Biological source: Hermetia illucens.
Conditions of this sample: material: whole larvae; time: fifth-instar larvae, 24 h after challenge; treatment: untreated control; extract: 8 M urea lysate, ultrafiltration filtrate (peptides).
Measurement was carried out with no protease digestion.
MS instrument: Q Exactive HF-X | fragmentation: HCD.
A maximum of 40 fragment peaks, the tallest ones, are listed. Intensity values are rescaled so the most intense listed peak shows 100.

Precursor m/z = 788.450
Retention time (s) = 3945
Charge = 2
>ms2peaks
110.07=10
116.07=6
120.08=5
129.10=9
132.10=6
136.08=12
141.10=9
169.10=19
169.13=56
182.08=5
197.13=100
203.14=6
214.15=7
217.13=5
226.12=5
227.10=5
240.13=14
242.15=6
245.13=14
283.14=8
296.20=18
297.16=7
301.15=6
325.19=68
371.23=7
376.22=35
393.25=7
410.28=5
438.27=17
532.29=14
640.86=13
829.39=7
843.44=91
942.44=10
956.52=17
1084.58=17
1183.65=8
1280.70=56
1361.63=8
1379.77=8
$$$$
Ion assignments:
m/z 116.07: y1
m/z 532.29: y4
m/z 843.44: y7
m/z 956.52: y8
m/z 1084.58: y9
m/z 1183.65: y10
m/z 1280.70: y11
m/z 640.86: y11++
m/z 1379.77: y12
m/z 197.13: b2
m/z 296.20: b3
m/z 393.25: b4
m/z 169.13: a2
m/z 214.15: int(QI-CO)
m/z 242.15: int(QI)
m/z 325.19: int(PVQ)
m/z 438.27: int(PVQI)
m/z 136.08: immonium Y
Potential peptides:
  VPVPVQIPVDRPYP (confident)
Molecular formula: C75H118N18O19; Monoisotopic mass: 1574.8821 Da; Species: Hermetia illucens